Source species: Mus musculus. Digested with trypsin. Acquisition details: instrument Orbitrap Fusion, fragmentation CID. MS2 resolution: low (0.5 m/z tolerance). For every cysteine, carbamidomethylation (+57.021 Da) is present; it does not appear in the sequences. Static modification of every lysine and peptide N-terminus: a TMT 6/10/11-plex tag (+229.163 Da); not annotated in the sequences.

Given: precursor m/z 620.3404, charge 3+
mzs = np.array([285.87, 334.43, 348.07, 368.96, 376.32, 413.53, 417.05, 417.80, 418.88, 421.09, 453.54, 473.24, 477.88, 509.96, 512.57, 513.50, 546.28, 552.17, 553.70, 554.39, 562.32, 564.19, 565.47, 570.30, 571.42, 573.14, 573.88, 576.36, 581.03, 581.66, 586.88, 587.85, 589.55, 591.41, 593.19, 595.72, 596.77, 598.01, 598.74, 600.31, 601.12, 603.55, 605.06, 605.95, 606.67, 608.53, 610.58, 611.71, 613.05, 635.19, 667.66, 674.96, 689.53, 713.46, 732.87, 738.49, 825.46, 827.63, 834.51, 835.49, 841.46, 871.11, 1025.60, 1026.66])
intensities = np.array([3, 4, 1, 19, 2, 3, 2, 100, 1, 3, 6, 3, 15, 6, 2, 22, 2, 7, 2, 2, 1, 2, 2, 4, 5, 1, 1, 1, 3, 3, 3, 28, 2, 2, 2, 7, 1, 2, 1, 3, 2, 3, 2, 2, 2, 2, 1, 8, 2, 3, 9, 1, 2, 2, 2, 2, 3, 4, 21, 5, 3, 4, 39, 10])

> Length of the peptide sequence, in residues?
13 residues.

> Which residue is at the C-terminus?
Lysine, written K.

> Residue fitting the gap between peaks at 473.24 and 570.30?
Peak-to-peak difference 97.06; matches proline (P), residue mass 97.05.

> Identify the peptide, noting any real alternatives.
ADPTVQLAPS(ph)PPK
P(correct): 0.99
Lower-ranked matches: nothing close

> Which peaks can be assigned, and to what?
ion	m/z
y3++	285.87
y5-H3PO4++	368.96
y5++	417.80
y6++	453.54
y2+	473.24
b7++	477.88
y7++	509.96
b8++ or b3+	513.50
y3+	570.30
p-H3PO4+++	587.85
b5+	713.46
y5+	834.51
y5+ 13C	835.49
b6+	841.46
b8+	1025.60
b8+ 13C	1026.66

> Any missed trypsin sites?
None.

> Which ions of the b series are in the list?
b5, b6, b7 and b8.

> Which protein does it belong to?
Protein piccolo (Pclo, Q9QYX7), residues 3536 to 3548.

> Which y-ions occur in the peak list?
y2, y3, y5, y6 and y7.